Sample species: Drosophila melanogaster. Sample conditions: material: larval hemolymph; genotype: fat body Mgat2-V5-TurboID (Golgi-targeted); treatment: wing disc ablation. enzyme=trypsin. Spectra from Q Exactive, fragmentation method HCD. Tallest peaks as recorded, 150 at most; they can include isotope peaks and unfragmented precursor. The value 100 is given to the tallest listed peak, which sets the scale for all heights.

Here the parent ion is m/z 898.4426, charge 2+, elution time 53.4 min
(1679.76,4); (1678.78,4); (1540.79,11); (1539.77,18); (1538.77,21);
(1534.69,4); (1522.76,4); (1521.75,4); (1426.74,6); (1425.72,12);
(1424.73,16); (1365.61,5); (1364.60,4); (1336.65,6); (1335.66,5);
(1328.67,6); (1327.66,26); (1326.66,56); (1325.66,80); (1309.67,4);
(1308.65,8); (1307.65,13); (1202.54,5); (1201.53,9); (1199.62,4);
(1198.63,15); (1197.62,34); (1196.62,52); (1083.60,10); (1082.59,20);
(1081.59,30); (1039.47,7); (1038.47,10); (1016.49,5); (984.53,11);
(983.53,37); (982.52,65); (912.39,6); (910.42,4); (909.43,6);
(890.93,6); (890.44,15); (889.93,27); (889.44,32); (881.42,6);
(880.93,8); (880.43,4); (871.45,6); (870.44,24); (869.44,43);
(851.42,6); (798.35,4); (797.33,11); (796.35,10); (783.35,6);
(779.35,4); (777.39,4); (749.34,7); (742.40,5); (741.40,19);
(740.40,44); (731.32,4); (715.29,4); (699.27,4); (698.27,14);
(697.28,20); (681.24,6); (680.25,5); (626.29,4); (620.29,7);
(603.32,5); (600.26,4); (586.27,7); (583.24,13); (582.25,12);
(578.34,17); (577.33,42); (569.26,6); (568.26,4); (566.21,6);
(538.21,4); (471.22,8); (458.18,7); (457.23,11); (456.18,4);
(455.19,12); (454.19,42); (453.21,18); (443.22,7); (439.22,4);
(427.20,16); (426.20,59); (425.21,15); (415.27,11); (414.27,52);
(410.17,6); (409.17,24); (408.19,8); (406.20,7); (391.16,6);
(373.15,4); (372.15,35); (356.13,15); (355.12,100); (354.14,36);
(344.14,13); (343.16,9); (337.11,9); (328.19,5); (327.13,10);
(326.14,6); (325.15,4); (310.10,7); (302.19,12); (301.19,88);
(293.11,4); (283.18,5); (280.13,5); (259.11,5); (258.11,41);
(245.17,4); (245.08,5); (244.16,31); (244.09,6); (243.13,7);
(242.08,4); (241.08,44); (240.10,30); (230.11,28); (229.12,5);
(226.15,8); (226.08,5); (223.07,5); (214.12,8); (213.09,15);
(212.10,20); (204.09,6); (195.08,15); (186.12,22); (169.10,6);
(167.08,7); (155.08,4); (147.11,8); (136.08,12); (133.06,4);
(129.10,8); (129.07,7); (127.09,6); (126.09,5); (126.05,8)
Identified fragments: 355.12: b3-17, 301.19: y3, 1325.66: y11, 982.52: y8, 1326.66: y11 13C, 1196.62: y10, 414.27: y4, 740.40: y6, 241.08: b2-17, 869.44: y7, 577.33: y5, 454.19: b4-17, 258.11: b2, 983.53: y8 13C, 354.14: b3-18, 372.15: b3, 1197.62: y10 13C, 889.44: precursor-18(2+), 244.16: y2, 1081.59: y9, 240.10: b2-18, 230.11: a2, 889.93: precursor-18(2+) 13C, 1327.66: y11 13C2, 870.44: y7 13C, 186.12: int. NV-28, 1538.77: y13, 1082.59: y9 13C, 697.28: b6-18, 741.40: y6 13C, 453.21: b4-18, 1539.77: y13 13C, 578.34: y5 13C, 1424.73: y12, 890.44: precursor-18(2+) 13C2, 1198.63: y10 13C2, 356.13: b3-17 13C, 698.27: b6-17, 344.14: int. VED, 1307.65: y11-18, 583.24: b5-17, 136.08: Imm-Y, 455.19: b4-17 13C, 302.19: y3 13C, 582.25: b5-18, 984.53: y8 13C2, 457.23: int. EDVL, 415.27: y4 13C, 797.33: b7-17, 1038.47: b9-18, 796.35: b7-18, 1083.60: y9 13C2, 343.16: int. ENV, 1201.53: b10-18, 226.15: y2-18, 214.12: int. NV, 129.10: y1-18, 471.22: b4, 1308.65: y11-18 13C, 147.11: y1, 243.13: int. LE, 406.20: int. LEY, 1039.47: b9-18 13C, 443.22: a4, 1328.67: y11 13C3, 244.09: int. EN, 871.45: y7 13C2, 127.09: int. GP-28, 851.42: y7-18, 909.43: b8-18, 1202.54: b10-18 13C, 229.12: int. VE, 742.40: y6 13C2, 226.08: int. EN-18, 245.08: int. ED, 283.18: y3-18, 328.19: int. DVL, 259.11: b2 13C, 325.15: int. ENV-18, 1521.75: y13-17, 155.08: int. GP, 910.42: b8-17, 1522.76: y13-17 13C, 293.11: int. EY, 1364.60: b11-18, 699.27: b6-17 13C, 373.15: b3 13C, 242.08: b2-17 13C, 245.17: y2 13C, 715.29: b6, 600.26: b5, 1534.69: b13-18
Sequence: QENVEDVLEYYLGPK (0.99)
PTMs: none; Formula: C81H122N18O28; Monoisotopic mass: 1794.8676 Da; Error: +1.7 ppm; Intensity explained: 79%; Bond coverage: 13 of 14; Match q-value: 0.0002; Measured neutral mass: 1794.871 Da; Stretches of unproven order: Q1-E2